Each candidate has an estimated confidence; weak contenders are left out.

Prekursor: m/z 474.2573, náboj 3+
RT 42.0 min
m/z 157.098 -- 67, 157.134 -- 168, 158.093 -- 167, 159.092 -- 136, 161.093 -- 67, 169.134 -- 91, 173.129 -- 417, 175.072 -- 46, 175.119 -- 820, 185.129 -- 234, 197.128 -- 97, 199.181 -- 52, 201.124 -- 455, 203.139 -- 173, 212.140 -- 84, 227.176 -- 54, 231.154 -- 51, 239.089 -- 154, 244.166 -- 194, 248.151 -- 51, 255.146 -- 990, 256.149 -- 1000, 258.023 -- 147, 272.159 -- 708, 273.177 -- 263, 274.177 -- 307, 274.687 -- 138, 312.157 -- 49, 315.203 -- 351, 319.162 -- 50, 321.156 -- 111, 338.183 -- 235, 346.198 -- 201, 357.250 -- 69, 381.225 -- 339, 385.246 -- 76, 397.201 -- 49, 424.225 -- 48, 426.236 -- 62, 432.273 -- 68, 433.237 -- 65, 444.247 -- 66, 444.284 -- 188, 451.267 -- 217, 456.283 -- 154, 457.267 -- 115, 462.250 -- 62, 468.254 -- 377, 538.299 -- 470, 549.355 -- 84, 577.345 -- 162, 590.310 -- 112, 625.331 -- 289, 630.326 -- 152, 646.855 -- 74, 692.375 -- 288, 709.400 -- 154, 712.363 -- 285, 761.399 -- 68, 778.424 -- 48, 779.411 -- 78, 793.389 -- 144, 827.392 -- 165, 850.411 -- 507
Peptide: QLRPVDSSSLYR
Probability: 99%
PTMs: none | Chemical formula: C61H101N19O20 | Backbone bonds with an ion: 9 of 11 | Source protein: FAD-binding domain-containing protein (CHLRE_11g468350v5, A0A2K3D846) | Order taken from the database: R3-V5
Peak labels: y1 = 175.119 | y2 = 338.183 | y3 = 451.267 | y4 = 538.299 | y5 = 625.331 | y6 = 712.363 | y7 = 827.392 | y10^2 = 590.310 | y11^2 = 646.855 | b6 = 709.400 | y1-NH3 = 158.093 | y2-NH3 = 321.156 | b3-NH3 = 381.225 | b5-NH3 = 577.345 | b6-NH3 = 692.375 | b6-H2O^2 = 346.198 | b7-H2O = 778.424 | b7-NH3 = 779.411 | prec-H2O^3 = 468.254 | int PVD = 312.157

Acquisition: Sample source (organism): Chlamydomonas reinhardtii. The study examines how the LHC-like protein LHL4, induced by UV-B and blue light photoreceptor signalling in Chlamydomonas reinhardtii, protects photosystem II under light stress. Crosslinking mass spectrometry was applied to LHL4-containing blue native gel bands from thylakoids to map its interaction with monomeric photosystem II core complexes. Protease: trypsin. The peptides were measured on Orbitrap Exploris 480.